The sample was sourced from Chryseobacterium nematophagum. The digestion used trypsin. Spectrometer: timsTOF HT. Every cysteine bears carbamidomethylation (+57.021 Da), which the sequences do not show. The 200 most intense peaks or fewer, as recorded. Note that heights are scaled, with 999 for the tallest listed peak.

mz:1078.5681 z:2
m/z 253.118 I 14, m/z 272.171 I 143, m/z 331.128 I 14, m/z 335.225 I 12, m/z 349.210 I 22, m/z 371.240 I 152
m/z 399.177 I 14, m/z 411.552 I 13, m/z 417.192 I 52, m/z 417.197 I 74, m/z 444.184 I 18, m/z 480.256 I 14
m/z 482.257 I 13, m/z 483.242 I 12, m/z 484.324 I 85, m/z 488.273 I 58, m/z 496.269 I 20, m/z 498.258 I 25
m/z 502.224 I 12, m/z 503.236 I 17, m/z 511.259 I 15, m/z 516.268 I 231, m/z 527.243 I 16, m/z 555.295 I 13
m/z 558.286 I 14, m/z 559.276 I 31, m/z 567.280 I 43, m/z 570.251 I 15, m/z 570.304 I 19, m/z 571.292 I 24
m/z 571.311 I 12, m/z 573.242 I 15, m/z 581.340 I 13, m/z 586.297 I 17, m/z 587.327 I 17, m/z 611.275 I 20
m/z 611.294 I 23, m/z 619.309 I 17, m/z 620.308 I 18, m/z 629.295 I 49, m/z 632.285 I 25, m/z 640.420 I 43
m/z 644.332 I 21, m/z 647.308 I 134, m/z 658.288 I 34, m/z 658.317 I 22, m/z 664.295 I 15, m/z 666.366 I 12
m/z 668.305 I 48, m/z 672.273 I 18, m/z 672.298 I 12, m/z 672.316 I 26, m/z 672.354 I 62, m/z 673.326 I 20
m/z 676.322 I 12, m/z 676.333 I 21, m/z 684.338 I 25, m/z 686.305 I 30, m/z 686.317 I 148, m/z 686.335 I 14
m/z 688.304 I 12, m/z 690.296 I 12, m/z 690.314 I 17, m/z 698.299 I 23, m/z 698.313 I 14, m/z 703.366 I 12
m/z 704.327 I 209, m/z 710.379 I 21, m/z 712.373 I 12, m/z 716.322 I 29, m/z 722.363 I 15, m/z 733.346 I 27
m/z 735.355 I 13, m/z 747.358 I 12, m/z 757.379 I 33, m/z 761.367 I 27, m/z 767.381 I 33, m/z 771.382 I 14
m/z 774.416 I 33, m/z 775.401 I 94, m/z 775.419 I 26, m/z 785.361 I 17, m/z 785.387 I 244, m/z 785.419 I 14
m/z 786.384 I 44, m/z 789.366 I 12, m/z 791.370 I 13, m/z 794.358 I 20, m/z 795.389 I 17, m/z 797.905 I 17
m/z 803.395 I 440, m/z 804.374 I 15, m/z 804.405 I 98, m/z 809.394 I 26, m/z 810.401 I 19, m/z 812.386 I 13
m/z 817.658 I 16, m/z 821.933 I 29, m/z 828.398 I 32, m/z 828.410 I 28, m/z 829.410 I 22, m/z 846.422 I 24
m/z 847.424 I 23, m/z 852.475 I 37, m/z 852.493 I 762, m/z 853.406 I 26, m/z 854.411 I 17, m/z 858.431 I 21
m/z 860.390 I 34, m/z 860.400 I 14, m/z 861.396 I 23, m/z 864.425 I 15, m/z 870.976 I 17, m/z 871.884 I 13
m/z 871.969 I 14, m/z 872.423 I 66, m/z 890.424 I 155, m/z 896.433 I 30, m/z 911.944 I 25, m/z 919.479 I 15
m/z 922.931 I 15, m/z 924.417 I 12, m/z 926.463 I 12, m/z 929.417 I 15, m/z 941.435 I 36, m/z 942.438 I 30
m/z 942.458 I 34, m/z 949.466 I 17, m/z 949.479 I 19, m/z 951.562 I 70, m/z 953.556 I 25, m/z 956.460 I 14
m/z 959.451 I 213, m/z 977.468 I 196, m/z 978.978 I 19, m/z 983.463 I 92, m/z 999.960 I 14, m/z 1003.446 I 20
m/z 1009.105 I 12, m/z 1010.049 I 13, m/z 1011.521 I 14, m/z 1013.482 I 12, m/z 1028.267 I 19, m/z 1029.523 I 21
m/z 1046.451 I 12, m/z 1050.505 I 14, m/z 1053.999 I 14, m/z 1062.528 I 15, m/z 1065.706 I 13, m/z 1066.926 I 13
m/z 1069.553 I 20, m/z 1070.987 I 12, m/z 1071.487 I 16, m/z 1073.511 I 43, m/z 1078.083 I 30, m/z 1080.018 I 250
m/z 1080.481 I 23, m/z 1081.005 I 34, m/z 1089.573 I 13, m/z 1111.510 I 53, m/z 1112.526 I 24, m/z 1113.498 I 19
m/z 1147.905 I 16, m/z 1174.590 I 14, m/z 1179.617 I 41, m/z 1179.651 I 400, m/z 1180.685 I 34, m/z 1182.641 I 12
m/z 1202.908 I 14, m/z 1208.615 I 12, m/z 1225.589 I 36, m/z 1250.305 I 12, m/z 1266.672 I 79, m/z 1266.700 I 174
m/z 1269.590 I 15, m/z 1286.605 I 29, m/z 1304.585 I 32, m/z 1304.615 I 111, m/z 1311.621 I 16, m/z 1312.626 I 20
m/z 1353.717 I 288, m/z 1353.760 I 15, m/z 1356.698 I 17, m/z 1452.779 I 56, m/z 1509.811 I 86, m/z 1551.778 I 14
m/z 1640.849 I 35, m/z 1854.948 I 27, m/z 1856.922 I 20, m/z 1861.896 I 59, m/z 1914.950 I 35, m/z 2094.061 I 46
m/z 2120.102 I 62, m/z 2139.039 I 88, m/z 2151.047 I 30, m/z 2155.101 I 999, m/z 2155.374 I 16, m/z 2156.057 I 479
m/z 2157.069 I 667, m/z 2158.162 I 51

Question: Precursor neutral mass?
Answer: By the relation M = (m/z − 1.00728) × 2, M is 2155.122 Da.

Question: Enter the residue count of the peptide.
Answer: The peptide has 21 residues.

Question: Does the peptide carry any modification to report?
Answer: No, none.

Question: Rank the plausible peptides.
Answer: STLDVMGVSSPMVPDGVLVPR, very strong, 99%

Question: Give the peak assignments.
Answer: 272.171 y2, 371.240 y3, 417.197 b4, 482.257 PDGVL internal, 484.324 y4, 488.273 a5, 498.258 b5-H2O, 516.268 b5, 619.309 a6, 629.295 b6-H2O, 640.420 y6, 647.308 b6, 676.333 a7, 686.317 b7-H2O, 704.327 b7, 775.401 a8, 785.387 b8-H2O, 786.384 b8-H2O isotope, 803.395 b8, 804.405 b8 isotope, 852.493 y8, 872.423 b9-H2O, 890.424 b9, 949.466 a10, 951.562 y9, 959.451 b10-H2O, 977.468 b10, 1069.553 parent-H2O++, 1179.651 y11, 1266.700 y12, 1286.605 b13-H2O, 1304.615 b13, 1353.717 y13, 1452.779 y14, 1509.811 y15, 1640.849 y16, 1854.948 y18
Looks chimeric with: TTVTDNTLSLQGMEVSMTTK, charge 2, m/z 1079.03; its peaks: 349.210 y3, 567.280 y5, 632.285 b6, 795.389 y7, 846.422 b8, 1111.510 y10, 1174.590 b11, 1311.621 y12